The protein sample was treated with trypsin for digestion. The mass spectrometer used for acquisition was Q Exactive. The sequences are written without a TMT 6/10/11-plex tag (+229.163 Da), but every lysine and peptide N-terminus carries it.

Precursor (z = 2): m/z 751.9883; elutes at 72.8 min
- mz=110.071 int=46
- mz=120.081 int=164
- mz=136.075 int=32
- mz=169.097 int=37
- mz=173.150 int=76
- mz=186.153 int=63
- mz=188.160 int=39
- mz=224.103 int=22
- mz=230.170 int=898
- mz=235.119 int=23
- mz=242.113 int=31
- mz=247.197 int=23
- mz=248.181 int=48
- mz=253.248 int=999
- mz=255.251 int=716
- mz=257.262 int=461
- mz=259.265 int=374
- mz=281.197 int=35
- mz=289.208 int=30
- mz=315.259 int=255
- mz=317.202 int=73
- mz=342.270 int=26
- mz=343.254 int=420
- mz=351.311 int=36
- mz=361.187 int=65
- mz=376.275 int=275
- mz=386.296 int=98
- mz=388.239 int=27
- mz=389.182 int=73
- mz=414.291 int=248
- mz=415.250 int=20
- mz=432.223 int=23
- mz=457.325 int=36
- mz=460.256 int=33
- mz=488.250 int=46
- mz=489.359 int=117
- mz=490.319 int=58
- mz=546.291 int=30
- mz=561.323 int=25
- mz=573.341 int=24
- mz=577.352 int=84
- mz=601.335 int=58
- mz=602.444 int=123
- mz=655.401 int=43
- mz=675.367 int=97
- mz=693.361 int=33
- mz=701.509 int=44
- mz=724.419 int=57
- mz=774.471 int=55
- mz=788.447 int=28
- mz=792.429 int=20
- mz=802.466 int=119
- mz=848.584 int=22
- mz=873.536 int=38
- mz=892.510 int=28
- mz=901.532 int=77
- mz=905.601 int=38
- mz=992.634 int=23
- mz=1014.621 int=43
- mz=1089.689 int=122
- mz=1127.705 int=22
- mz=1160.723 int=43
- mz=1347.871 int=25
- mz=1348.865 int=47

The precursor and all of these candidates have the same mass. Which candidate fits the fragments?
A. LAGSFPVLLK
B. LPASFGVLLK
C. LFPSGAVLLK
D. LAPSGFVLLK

Answer: D (LAPSGFVLLK). Matched b and y ion counts: 12 for A, 12 for B, 11 for C and 16 for D.

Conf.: almost certain
Assigned peaks: 120.081 -> Imm-F; 224.103 -> PSG-H2O internal; 230.170 -> intact tag; 242.113 -> PSG internal; 315.259 -> a1; 343.254 -> b1; 376.275 -> y1; 386.296 -> a2; 389.182 -> PSGF internal; 414.291 -> b2; 488.250 -> PSGFV internal; 489.359 -> y2; 601.335 -> PSGFVL internal; 602.444 -> y3; 655.401 -> b5; 701.509 -> y4; 774.471 -> a6; 802.466 -> b6; 848.584 -> y5; 873.536 -> a7; 901.532 -> b7; 905.601 -> y6; 992.634 -> y7; 1014.621 -> b8; 1089.689 -> y8; 1127.705 -> b9; 1160.723 -> y9